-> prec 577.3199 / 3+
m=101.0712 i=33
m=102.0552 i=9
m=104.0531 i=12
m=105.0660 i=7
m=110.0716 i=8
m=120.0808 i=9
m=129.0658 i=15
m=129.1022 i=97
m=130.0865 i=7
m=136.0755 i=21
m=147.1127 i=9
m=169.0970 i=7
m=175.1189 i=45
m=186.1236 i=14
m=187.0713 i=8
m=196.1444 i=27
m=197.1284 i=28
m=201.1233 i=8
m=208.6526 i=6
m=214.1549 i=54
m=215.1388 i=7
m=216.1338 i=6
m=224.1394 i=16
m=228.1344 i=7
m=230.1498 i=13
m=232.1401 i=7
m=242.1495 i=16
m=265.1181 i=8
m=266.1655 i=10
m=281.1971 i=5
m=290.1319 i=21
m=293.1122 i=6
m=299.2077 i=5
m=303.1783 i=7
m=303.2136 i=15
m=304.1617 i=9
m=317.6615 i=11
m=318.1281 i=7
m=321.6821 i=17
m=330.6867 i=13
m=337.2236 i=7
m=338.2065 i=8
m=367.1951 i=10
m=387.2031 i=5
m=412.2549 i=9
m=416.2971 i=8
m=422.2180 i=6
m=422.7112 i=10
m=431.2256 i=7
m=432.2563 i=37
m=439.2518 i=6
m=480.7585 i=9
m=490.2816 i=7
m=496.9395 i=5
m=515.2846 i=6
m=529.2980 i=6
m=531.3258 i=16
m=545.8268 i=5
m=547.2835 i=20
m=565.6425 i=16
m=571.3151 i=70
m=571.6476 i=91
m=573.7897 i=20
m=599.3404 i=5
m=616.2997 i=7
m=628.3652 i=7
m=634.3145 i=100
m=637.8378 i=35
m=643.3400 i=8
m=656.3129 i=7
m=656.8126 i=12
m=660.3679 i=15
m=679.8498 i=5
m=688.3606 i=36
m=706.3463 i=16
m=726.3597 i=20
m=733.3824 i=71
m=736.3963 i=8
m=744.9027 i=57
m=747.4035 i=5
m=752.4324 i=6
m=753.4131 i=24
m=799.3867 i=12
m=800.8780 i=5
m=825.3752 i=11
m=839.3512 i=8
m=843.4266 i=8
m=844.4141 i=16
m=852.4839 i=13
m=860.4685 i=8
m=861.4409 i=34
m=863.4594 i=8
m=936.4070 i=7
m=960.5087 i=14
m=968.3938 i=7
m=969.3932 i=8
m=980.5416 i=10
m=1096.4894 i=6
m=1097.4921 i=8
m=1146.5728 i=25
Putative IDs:
- QILTKGEVQVSDKER (0.99)
Modified residues: none
Chemical formula: C73H128N22O26
Theoretical neutral mass: 1728.9370 Da
Precursor mass error: +0.5 ppm
Matched intensity: 63%
Backbone bonds with an ion: 12 of 14
Peak labels: 634.3145: y5, 571.6476: parent-NH3+++, 733.3824: y6, 571.3151: parent-H2O+++, 744.9027: y13++, 214.1549: a2, 175.1189: y1, 432.2563: y3, 688.3606: y12++, 637.8378: y11++, 861.4409: y7, 101.0712: a1, 197.1284: int. LT-H2O, 1146.5728: y10, 753.4131: b7-NH3, 573.7897: y10++, 547.2835: y4, 844.4141: y7-NH3, 242.1495: b2, 224.1394: b2-H2O, 960.5087: y8, 186.1236: int. KG, 852.4839: b8-NH3, 230.1498: int. TK, 317.6615: y5++, 980.5416: b9-NH3, 367.1951: y6++, 422.7112: y7-NH3++, 480.7585: y8++, 102.0552: E immonium, 304.1617: y2, 187.0713: int. GE, 736.3963: y13-NH3++, 338.2065: b3-NH3, 843.4266: y7-H2O, 228.1344: int. VQ, 616.2997: y5-H2O, 215.1388: int. LT, 490.2816: b9-H2O++, 337.2236: b3-H2O, 431.2256: y7++, 752.4324: b7-H2O, 439.2518: b4-NH3, 422.2180: y7-H2O++, 679.8498: y12-NH3++, 496.9395: y13+++

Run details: Species sampled: Homo sapiens. Experimental condition: material: right atrium biopsy; clinical group: mitral valve regurgitation; fraction: 11. Protease: trypsin. Acquisition details: instrument Q Exactive, fragmentation HCD.